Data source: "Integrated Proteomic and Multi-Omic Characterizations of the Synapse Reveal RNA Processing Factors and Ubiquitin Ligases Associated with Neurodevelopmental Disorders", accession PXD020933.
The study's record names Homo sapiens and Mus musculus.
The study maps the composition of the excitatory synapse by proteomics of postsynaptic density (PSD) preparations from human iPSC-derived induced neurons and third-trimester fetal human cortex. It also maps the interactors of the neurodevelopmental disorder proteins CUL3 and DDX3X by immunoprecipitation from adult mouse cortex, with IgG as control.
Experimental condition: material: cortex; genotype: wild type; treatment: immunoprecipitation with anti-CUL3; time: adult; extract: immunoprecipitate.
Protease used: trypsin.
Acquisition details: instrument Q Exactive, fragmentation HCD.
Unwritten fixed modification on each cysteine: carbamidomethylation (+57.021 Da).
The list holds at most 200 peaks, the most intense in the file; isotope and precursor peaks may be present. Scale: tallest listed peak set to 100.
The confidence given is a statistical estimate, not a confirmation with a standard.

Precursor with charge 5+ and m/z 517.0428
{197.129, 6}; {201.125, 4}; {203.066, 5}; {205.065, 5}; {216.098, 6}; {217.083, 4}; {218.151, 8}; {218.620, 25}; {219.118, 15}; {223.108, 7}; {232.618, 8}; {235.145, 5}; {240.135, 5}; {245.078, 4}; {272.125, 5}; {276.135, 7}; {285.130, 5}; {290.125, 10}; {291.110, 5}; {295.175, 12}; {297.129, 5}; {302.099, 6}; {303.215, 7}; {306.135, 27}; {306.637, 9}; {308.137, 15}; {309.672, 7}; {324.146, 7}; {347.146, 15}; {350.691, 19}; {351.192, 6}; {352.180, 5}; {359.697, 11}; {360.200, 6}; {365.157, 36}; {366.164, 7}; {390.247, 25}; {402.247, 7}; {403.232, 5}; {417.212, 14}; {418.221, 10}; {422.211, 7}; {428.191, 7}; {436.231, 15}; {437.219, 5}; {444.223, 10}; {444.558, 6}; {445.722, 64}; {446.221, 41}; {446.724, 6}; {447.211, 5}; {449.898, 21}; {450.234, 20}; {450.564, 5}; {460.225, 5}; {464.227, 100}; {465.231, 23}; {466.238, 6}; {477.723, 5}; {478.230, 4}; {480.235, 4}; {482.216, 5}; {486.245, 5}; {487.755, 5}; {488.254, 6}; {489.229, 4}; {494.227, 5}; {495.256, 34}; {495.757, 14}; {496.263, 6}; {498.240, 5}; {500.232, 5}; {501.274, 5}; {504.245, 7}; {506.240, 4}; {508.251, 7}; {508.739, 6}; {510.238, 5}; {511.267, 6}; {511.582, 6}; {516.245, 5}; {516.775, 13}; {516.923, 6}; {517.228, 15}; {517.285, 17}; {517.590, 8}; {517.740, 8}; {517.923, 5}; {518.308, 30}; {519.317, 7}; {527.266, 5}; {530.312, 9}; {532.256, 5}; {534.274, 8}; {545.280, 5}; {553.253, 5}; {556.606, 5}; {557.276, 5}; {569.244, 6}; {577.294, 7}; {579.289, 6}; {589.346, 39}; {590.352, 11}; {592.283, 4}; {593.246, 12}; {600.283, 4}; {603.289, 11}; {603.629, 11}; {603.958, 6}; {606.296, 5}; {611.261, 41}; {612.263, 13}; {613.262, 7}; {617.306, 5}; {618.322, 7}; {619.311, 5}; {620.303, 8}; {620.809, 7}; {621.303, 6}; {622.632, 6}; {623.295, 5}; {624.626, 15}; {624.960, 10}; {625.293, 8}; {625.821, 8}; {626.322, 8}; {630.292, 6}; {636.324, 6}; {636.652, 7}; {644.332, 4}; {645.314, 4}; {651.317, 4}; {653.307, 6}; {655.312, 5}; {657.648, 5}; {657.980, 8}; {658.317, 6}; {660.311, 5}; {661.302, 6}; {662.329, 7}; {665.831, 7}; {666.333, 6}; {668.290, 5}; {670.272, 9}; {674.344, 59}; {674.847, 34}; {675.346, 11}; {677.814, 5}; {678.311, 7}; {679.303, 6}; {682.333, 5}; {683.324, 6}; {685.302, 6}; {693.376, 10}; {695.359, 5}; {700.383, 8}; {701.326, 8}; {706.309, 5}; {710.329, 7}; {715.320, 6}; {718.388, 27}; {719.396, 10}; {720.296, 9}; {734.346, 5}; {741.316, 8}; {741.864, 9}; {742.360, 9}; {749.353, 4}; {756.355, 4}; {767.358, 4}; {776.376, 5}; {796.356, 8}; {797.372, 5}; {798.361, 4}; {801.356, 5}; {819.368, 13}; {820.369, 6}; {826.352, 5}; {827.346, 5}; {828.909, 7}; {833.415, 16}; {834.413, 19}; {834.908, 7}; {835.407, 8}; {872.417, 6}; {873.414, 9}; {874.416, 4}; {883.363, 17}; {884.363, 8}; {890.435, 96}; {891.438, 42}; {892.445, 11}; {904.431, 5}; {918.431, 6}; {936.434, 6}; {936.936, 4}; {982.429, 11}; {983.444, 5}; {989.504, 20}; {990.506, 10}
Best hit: (ac)-HQGVM(ox)VGM(ox)GQKDSYVGDEAQSKR
Confidence: almost certain
Precursor mass error: +3.1 ppm; Share of listed intensity explained: 55%; Cleavages seen: 18 of 22; Order not shown by the fragments: H1-Q2, G9-Q10, A19-Q20, K22-R23
Fragment annotation:
| m/z | ion |
|---|---|
| 203.066 | internal DS |
| 205.065 | internal GM(ox) |
| 216.098 | internal QS |
| 217.083 | internal DE-CO |
| 232.618 | b4^2+ |
| 240.135 | y6^3+ |
| 245.078 | internal DE |
| 272.125 | internal VGD |
| 290.125 | b2-H2O |
| 291.110 | b2-NH3 |
| 295.175 | y5^2+ |
| 297.129 | b5-H2O^2+ |
| 302.099 | internal GDE |
| 303.215 | y2 |
| 306.135 | b5^2+ |
| 306.637 | b5^2+ M+1 |
| 308.137 | b2 |
| 347.146 | b3-H2O |
| 350.691 | y6-H2O^2+ |
| 351.192 | y6-H2O^2+ M+1 |
| 359.697 | y6^2+ |
| 360.200 | y6^2+ M+1 |
| 365.157 | b3 |
| 366.164 | b3 M+1 |
| 390.247 | y3 |
| 417.212 | y7^2+ |
| 436.231 | a4 |
| 445.722 | y8^2+ |
| 446.221 | y8^2+ M+1 |
| 446.724 | y8^2+ M+2 |
| 464.227 | b4 |
| 465.231 | b4 M+1 |
| 466.238 | b4 M+2 |
| 486.245 | y9-H2O^2+ |
| 494.227 | internal KDSY |
| 495.256 | y9^2+ |
| 495.757 | y9^2+ M+1 |
| 496.263 | y9^2+ M+2 |
| 504.245 | prec-CH4SO^5+ |
| 556.606 | y15^3+ |
| 589.346 | y5 |
| 590.352 | y5 M+1 |
| 593.246 | b5-H2O |
| 611.261 | b5 |
| 612.263 | b5 M+1 |
| 613.262 | b5 M+2 |
| 620.303 | y11^2+ |
| 620.809 | y11^2+ M+1 |
| 624.626 | y17^3+ |
| 624.960 | y17^3+ M+1 |
| 625.293 | y17^3+ M+2 |
| 657.648 | y18^3+ |
| 657.980 | y18^3+ M+1 |
| 658.317 | y18^3+ M+2 |
| 677.814 | y12^2+ |
| 678.311 | y12^2+ M+1 |
| 682.333 | a6 |
| 706.309 | b13-H2O^2+ |
| 710.329 | b6 |
| 715.320 | b13^2+ |
| 718.388 | y6 |
| 719.396 | y6 M+1 |
| 741.864 | y13^2+ |
| 742.360 | y13^2+ M+1 |
| 767.358 | b7 |
| 833.415 | y7 |
| 834.413 | y15^2+ |
| 834.908 | y15^2+ M+1 |
| 835.407 | y15^2+ M+2 |
| 872.417 | y8-H2O |
| 873.414 | y8-NH3 |
| 874.416 | y8-NH3 M+1 |
| 890.435 | y8 |
| 891.438 | y8 M+1 |
| 892.445 | y8 M+2 |
| 904.431 | y17-CH4SO^2+ |
| 936.434 | y17^2+ |
| 936.936 | y17^2+ M+1 |
| 989.504 | y9 |
| 990.506 | y9 M+1 |